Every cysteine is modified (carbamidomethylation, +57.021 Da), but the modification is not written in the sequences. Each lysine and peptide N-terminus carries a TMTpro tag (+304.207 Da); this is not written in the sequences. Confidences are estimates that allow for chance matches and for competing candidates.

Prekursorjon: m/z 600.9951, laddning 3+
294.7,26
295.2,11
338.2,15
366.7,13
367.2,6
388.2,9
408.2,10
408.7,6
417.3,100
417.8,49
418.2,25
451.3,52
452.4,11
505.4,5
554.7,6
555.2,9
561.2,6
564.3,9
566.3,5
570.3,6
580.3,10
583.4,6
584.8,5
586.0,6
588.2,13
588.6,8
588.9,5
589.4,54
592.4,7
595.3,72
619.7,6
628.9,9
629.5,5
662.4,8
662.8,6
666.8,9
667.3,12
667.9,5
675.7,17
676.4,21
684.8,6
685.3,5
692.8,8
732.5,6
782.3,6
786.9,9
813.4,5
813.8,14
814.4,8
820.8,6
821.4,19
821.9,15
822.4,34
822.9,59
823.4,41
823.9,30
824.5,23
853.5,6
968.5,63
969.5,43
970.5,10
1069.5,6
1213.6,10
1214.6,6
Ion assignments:
m/z 451.3: y1
m/z 588.2: y2
m/z 294.7: y2++
m/z 338.2: y3++
m/z 732.5: y4
m/z 366.7: y4++
m/z 417.3: y5++
m/z 692.8: y10++
m/z 505.4: b2
m/z 782.3: b4
m/z 853.5: b5
m/z 968.5: b6
m/z 1069.5: b7
m/z 1213.6: b9
m/z 675.7: b10++
m/z 570.3: y2-H2O
m/z 666.8: b10-H2O++
m/z 595.3: precursor-H2O+++
m/z 452.4: y1 isotope
m/z 969.5: b6 isotope
m/z 1214.6: b9 isotope
Suggested sequence: ISYNADTGSHK
Chance of being right: 0.99
Modified residues: only the fixed ones; Mass error: -1.6 ppm; Matched intensity: 45%; From protein: Oligopeptide ABC transporter, periplasmic oligopeptide-binding protein OppA (KY5_5224, A0A291QF59); Stretches of unproven order: Y3-N4

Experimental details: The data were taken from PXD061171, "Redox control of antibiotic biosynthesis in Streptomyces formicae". Species: Streptomyces formicae. The peptides result from digestion with trypsin. Measured on Orbitrap Eclipse (CID). MS2 resolution: low (0.5 m/z tolerance).